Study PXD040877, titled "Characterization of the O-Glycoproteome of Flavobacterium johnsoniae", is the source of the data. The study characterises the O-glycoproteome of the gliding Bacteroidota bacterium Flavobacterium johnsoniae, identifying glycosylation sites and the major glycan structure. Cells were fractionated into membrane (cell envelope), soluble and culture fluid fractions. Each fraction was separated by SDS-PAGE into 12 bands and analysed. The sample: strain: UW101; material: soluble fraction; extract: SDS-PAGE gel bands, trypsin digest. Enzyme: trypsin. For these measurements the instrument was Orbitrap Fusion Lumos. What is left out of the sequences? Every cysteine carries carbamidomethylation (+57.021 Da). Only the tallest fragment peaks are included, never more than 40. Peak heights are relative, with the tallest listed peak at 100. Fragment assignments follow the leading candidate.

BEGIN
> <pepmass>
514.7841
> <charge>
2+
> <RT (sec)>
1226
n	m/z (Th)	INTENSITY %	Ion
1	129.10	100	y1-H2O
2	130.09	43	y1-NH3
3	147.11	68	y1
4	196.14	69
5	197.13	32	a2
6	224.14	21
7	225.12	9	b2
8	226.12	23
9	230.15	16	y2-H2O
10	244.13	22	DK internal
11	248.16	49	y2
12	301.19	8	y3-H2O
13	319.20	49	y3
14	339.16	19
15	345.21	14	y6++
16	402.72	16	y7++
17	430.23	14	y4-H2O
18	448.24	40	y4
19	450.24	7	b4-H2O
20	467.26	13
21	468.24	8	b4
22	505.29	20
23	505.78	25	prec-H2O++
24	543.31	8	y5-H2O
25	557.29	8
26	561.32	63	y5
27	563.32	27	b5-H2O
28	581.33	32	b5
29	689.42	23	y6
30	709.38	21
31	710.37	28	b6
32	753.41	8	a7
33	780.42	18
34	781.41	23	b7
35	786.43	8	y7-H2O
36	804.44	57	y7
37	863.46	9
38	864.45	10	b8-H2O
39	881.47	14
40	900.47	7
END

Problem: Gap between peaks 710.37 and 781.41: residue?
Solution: Measured gap 71.04 versus residue mass 71.04: a match to alanine (A).

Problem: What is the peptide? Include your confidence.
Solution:
1. (pyro)-QIDKLEATK (prob. 90%)

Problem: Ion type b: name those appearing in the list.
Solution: b2, b4, b5, b6 and b7.

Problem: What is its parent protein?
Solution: Methionine--tRNA ligase (metG, A5FLM7), residues 581 to 589.

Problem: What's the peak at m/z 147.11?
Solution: You are looking at y1 at m/z 147.11, which corresponds to the last residue (K), charge 1+.